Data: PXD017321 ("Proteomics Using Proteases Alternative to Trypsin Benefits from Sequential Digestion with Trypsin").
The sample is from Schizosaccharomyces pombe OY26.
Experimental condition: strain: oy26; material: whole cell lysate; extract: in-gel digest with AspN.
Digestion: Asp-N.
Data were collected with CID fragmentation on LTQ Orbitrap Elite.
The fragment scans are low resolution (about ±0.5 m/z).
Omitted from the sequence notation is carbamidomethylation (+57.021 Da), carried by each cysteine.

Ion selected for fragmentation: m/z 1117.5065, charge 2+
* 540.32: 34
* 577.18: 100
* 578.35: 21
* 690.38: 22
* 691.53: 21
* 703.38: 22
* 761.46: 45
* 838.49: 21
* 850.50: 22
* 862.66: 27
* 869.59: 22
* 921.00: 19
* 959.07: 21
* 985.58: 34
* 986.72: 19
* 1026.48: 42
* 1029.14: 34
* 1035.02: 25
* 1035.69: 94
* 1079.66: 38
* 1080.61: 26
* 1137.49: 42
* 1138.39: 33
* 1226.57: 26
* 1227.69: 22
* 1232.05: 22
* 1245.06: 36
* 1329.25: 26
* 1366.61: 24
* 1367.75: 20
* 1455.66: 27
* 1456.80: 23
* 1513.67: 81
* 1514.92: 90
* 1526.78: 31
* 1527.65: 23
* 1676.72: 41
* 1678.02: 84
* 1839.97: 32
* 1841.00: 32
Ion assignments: 577.18 [b5], 690.38 [b6 +L], 761.46 [b7 +A], 1137.49 [b10 +TQF], 1366.61 [b12 +TQ], 1513.67 [b13 +F], 1676.72 [b14 +Y], 703.38 [y5-H2O], 1226.57 [y9-H2O], 1455.66 [y11-H2O], 578.35 [b5 M+1], 1138.39 [b10 M+1], 1227.69 [y9-H2O M+1], 1367.75 [b12 M+1], 1456.80 [y11-H2O M+1]
Suggested sequence: [Acetyl]-ADYNALATQFTQFYYQTF
Certainty: very high, 99%
Modifications: acetylation on the N-terminus
Formula: C106H140N22O32
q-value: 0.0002
Source protein: Nuclear transport factor 2 (ntf2, Q10100)
Organism: Schizosaccharomyces pombe
Observed mass: 2232.998 Da
Order not fixed by the main ion series: A1-A5, T8-F10, T11-Q12, Y15-F18